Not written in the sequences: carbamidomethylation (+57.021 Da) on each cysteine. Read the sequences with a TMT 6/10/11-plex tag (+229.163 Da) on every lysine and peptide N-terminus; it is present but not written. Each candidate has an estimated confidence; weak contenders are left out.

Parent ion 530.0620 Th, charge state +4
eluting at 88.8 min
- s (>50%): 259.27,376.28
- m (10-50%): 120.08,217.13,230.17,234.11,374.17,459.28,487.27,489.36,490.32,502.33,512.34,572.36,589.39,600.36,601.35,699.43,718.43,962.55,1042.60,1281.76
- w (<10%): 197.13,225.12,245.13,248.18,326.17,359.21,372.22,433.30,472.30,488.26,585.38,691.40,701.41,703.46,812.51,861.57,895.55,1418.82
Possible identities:
1. EQIVITEIPFEVNK [99%]
Modified residues: only the fixed ones
Chemical formula: C92[13C]8H163N19[15N]2O28
Mass error: +0.2 ppm
Matched intensity: 63%
Cleavages seen: 11 of 13
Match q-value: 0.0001
Protein: DNA topoisomerase 4 subunit A (parC, Q45066)
Neutral mass: 2116.219 Da
Identified fragments:
m/z 376.28: y1
m/z 230.17: tag ion
m/z 490.32: y2
m/z 600.36: b3
m/z 487.27: b2
m/z 699.43: b4
m/z 962.55: y6
m/z 589.39: y3
m/z 1042.60: b7
m/z 120.08: immonium F
m/z 572.36: a3
m/z 217.13: PF-CO internal
m/z 718.43: y4
m/z 374.17: PFE internal
m/z 895.55: b6-H2O
m/z 245.13: PF internal
m/z 812.51: b5
m/z 701.41: y4-NH3
m/z 359.21: b1
m/z 1418.82: y10

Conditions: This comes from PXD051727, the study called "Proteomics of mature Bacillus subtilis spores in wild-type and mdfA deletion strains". Origin (species): Bacillus subtilis PY79. Conditions of this sample: strain: PY79; material: mature spores; extract: high pH reversed-phase peptide fraction; fraction: 4. Protease used: trypsin. Acquisition instrument: Orbitrap Fusion.